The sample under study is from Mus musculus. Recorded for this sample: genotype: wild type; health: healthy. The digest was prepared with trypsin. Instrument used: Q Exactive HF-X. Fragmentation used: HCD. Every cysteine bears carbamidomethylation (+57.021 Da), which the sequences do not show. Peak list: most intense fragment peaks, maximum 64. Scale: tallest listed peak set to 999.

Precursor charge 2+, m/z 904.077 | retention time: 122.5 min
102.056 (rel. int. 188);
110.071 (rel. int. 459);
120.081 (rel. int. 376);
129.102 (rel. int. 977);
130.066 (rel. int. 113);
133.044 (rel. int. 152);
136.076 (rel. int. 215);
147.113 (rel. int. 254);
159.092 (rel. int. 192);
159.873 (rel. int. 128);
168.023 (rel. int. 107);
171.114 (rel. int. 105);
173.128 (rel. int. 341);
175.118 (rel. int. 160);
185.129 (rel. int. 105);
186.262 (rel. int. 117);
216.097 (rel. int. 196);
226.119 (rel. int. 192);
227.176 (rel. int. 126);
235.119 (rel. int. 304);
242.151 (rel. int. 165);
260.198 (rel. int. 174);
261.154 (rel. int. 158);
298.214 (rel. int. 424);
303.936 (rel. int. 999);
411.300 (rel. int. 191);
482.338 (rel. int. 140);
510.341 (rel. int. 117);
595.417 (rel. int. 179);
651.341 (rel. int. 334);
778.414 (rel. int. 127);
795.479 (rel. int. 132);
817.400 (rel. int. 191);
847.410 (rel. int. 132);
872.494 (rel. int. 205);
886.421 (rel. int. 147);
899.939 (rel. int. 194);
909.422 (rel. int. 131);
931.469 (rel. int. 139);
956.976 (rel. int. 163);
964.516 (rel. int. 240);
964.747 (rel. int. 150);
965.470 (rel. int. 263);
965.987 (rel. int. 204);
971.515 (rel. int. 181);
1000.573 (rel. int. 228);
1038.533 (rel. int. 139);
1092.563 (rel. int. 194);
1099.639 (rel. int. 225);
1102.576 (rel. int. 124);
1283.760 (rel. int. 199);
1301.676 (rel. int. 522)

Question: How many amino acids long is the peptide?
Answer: 16 residues.

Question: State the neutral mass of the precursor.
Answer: A neutral mass of 1806.139 Da follows from (m/z − 1.00728) × 2.

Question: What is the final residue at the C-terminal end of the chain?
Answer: Lysine, i.e. K.

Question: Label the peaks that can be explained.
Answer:
ion	m/z
y1 +K	147.113
y2 +L	260.198
y7	872.494
y8 +K	1000.573
y9 +V	1099.639
y11 +AL	1283.760
b2 +LL	227.176
b3 +A	298.214
b4 +L	411.300
b6 +LA	595.417
y1-H2O	129.102
imm. E	102.056
imm. W	159.092

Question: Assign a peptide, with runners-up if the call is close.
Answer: LLALLALVKPEVWTLK
How sure: 99%
Other contenders: none close

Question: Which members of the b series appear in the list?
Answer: b2, b3, b4 and b6.

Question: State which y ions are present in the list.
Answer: y1, y2, y7, y8, y9 and y11.